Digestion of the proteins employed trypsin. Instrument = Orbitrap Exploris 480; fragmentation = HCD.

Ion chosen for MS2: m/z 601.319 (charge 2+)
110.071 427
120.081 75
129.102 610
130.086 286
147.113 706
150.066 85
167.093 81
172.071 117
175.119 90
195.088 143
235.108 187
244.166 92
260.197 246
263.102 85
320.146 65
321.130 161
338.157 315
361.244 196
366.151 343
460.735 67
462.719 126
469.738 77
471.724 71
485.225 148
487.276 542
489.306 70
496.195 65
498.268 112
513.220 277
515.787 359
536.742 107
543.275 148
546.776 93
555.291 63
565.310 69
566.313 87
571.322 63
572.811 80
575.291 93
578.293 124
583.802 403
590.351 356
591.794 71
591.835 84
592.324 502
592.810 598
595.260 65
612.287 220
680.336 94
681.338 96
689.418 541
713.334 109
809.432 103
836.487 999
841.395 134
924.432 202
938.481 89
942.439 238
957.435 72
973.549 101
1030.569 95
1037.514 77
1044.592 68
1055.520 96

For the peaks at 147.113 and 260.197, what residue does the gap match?
The distance between the peaks is 113.084, which fits the residue mass of leucine or isoleucine (L/I), 113.084.

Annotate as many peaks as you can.
ion	m/z
y1 +K	147.113
y2 +L	260.197
y3 +T	361.244
y4 +Q	489.306
y5 +T	590.351
y6 +V	689.418
y7 +F	836.487
y8 +H	973.549
y8++	487.276
y9 +G	1030.569
y9++	515.787
y10++ +N	572.811
b2 +GN	172.071
b4 +GH	366.151
b5 +F	513.220
b6 +V	612.287
b7 +T	713.334
b8 +Q	841.395
b9 +T	942.439
b9++	471.724
b10 +L	1055.520
y1-H2O	129.102
y1-NH3	130.086
b5-NH3	496.195
b6-NH3	595.260
b9-H2O	924.432
b9-H2O++	462.719
b10-H2O	1037.514
a4	338.157
a5	485.225
precursor-NH3++	592.810
internal GH-CO	167.093
internal GH	195.088
immonium H	110.071
immonium F	120.081

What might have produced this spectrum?
GNGHFVTQTLK, 99%